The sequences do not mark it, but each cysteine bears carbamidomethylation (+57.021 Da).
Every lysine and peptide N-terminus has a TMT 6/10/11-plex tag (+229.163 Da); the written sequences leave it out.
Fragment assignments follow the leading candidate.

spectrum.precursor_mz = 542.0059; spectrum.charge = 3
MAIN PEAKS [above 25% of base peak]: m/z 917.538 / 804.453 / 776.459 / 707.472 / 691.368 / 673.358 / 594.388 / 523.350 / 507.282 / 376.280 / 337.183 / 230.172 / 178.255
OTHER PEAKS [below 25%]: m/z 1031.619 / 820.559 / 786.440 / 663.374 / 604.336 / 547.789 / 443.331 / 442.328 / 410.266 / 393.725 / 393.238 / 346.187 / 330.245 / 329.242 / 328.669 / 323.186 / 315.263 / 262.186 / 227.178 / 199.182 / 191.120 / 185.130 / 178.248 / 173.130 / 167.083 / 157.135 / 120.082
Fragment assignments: 523.350 [y2], 594.388 [y3], 804.453 [b5], 691.368 [b4], 507.282 [b2], 376.280 [y1], 673.358 [b4-H2O], 230.172 [intact tag], 707.472 [y4], 917.538 [b6], 776.459 [a5], 393.238 [b1], 663.374 [a4], 820.559 [y5], 120.082 [Imm-F], 199.182 [int(II-CO)], 786.440 [b5-H2O], 604.336 [b3], 157.135 [int(LA-CO)], 227.178 [int(II)], 185.130 [int(LA)]
First choice: YNPSIILAFK 0.99
PTMs: only the fixed ones | Elemental formula: C73[13C]8H128N14[15N]2O18 | Calculated mass: 1622.9802 Da | Mass error: +9.7 ppm | Explained intensity: 80% | Bonds covered: 9 of 9 | Protein: Transcriptional regulator, XRE family (Dhaf_0094, B8FY58)

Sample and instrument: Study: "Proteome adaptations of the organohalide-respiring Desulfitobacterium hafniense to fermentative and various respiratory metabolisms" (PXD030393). The origin of the sample is Desulfitobacterium hafniense DCB-2. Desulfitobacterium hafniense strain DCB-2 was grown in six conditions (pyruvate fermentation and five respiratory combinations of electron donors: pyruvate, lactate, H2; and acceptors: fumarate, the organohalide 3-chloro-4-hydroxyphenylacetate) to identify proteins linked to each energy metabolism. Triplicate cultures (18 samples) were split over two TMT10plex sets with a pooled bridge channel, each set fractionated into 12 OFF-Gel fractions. Recorded for this sample: strain: DCB-2; material: cells; extract: OFF-Gel peptide fraction; fraction: 12. Proteins were cut into peptides with trypsin. Acquired on Orbitrap Fusion Lumos with HCD.